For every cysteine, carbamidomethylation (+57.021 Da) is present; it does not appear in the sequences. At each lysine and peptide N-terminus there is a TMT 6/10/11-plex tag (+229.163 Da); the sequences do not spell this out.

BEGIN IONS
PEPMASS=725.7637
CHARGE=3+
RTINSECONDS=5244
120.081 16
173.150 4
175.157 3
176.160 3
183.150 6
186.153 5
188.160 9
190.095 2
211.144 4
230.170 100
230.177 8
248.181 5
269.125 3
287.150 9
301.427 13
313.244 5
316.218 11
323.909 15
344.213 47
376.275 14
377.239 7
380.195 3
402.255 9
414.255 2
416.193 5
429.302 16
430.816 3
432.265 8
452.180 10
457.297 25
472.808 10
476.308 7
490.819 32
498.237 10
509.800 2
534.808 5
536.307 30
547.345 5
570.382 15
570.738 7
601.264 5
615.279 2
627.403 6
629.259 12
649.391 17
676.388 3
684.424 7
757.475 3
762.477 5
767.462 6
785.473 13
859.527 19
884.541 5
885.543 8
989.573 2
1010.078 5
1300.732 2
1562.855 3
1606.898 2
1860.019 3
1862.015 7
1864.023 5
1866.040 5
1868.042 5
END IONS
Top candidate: NILGGTVFREPIICK
ID confidence: 0.99
PTMs: only the fixed ones; Chemical formula: C93[13C]8H169N23[15N]2O25S; Calculated monoisotopic mass: 2174.2651 Da; Matched intensity: 55%; Species: Mus musculus; Precursor neutral mass: 2174.269 Da
Interpreted peaks: {"tag ion": 230.170, "b1": 344.213, "y2": 536.307, "b2": 457.297, "y5": 859.527, "y3": 649.391, "immonium F": 120.081, "a2": 429.302, "b3": 570.382, "y1": 376.275, "b6": 785.473, "a1": 316.218, "b5": 684.424, "b6-H2O": 767.462, "b4": 627.403, "y4": 762.477, "b7": 884.541, "a6": 757.475}

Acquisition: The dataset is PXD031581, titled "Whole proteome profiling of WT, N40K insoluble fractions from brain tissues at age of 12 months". The sample material stems from Mus musculus. The digest was prepared with trypsin. MS2 spectra: HCD, acquired on Q Exactive HF.